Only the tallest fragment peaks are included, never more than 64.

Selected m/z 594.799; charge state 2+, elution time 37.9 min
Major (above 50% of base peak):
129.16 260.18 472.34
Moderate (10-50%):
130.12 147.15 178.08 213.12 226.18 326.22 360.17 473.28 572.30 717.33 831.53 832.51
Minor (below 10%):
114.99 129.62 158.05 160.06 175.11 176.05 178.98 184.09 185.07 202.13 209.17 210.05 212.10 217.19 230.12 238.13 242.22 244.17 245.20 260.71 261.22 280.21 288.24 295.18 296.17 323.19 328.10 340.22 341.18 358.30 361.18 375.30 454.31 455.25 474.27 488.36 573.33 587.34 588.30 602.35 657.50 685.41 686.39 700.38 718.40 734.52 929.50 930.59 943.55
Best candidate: GD(cam)KPFDPDLK [tentative] or (cam)-GDKPFDPDLK [tentative]
Peaks accounted for under the best match: 147.15 -> y1 | 260.18 -> y2 | 375.30 -> y3 | 472.34 -> y4 | 587.34 -> y5 | 734.52 -> y6 | 831.53 -> y7 | 230.12 -> b2 | 602.35 -> b5 | 717.33 -> b6 | 929.50 -> b8 | 129.16 -> y1-H2O | 242.22 -> y2-H2O | 454.31 -> y4-H2O | 212.10 -> b2-H2O | 213.12 -> b2-NH3 | 340.22 -> b3-H2O | 700.38 -> b6-NH3 | 202.13 -> a2 | 473.28 -> y4 13C | 718.40 -> b6 13C | 832.51 -> y7 13C | 930.59 -> b8 13C

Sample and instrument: The protein sample was treated with trypsin for digestion. The data were collected using HCD fragmentation. Fragment tolerance: 0.5 m/z.